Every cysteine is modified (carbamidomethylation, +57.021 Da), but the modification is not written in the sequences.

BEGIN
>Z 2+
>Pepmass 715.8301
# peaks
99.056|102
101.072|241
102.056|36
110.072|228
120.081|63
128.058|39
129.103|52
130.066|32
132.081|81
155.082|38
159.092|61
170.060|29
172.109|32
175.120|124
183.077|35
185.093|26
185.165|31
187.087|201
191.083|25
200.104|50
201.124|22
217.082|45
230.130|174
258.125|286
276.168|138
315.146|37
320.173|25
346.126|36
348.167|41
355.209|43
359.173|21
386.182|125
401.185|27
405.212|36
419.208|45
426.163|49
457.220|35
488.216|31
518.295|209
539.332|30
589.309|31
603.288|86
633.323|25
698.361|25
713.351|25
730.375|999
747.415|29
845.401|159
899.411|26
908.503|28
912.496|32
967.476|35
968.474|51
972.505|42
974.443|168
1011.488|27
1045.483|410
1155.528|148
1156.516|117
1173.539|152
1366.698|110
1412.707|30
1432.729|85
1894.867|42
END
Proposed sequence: AWQAEDPDLETR (prob. 0.99)
PTMs: none | Formula: C61H91N17O23 | Theoretical neutral mass: 1429.6474 Da | Mass error: -1.2 ppm | Explained intensity: 65% | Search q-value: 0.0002 | From protein: Phosphomannomutase (SRIMR7_14780, A0ABY3Z1I0) | Residues: 14-25 | Species: Streptomyces rimosus | Measured neutral mass: 1429.646 Da | Order taken from the database: A1-W2
Peak assignments: 175.12: y1+, 276.17: y2+, 405.21: y3+, 518.30: y4+, 633.32: y5+, 730.38: y6+, 845.40: y7+, 974.44: y8+, 1045.48: y9+, 1173.54: y10+, 258.13: b2+, 386.18: b3+, 457.22: b4+, 713.35: y6-NH3+, 1155.53: y10-H2O+, 1156.52: y10-NH3+, 230.13: a2+, 172.11: QA-CO internal, 200.10: QA internal, 315.15: WQ internal, 101.07: imm. Q, 102.06: imm. E, 159.09: imm. W

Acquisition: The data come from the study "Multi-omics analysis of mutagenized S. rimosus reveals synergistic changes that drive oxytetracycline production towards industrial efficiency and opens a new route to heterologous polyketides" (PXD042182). Species: Streptomyces rimosus subsp. rimosus. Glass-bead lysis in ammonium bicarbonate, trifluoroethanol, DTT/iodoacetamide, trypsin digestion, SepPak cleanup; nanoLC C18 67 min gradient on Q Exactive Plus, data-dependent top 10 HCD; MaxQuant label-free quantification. Conditions of this sample: material: cells. The enzyme used for digestion was trypsin. Peaks come from MaxQuant's processed lists, in which most multiply charged fragments are given as 1+.